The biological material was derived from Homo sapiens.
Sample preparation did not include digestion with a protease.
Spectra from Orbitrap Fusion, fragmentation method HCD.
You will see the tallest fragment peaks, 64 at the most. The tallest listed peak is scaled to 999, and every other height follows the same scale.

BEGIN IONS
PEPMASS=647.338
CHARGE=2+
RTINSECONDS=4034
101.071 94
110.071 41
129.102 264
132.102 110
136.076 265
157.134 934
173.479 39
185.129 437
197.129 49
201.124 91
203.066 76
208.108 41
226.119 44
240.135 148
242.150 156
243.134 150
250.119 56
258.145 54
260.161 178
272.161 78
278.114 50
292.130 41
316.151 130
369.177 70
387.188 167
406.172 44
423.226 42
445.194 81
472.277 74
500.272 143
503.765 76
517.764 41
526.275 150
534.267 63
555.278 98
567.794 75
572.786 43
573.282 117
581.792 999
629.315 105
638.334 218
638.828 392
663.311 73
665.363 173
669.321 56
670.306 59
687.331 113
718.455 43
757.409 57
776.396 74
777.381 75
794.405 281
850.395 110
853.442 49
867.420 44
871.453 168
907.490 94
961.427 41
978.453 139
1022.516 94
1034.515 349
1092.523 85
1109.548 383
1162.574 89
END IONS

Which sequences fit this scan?
ALSDIEKNYQL
Match confidence: confident, 99%

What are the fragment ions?
b10++ = 581.792; a2+ = 157.134; b2+ = 185.129; prec-NH3++ = 638.828; y9+ = 1109.548; b9+ = 1034.515; y6+ = 794.405; imm Y = 136.076; prec-H2O++ = 638.334; y2+ = 260.161; y5+ = 665.363; b8+ = 871.453; b4+ = 387.188; y2-H2O+ = 242.150; y2-NH3+ = 243.134; int. EK-H2O = 240.135; b5+ = 500.272; int. LSD = 316.151; b10-NH3++ = 573.282; y1+ = 132.102; b6+ = 629.315; y9++ = 555.278; imm Q = 101.071; y8+ = 1022.516; y7+ = 907.490; int. LS = 201.124; b10+ = 1162.574; y9-NH3+ = 1092.523; int. SDIE = 445.194; b3+ = 272.161; int. SD = 203.066; y6-NH3+ = 777.381; a5+ = 472.277; y6-H2O+ = 776.396; b4-H2O+ = 369.177; int. KNYQ = 534.267; b7+ = 757.409; int. NY-CO = 250.119; int. EK = 258.145; int. NY = 278.114; b8-H2O+ = 853.442; int. NYQ = 406.172; b10-H2O++ = 572.786; y3+ = 423.226; b9++ = 517.764; int. YQ = 292.130

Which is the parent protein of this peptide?
Serine/threonine-protein kinase Nek2 (NEK2, P51955), residues 426 to 436.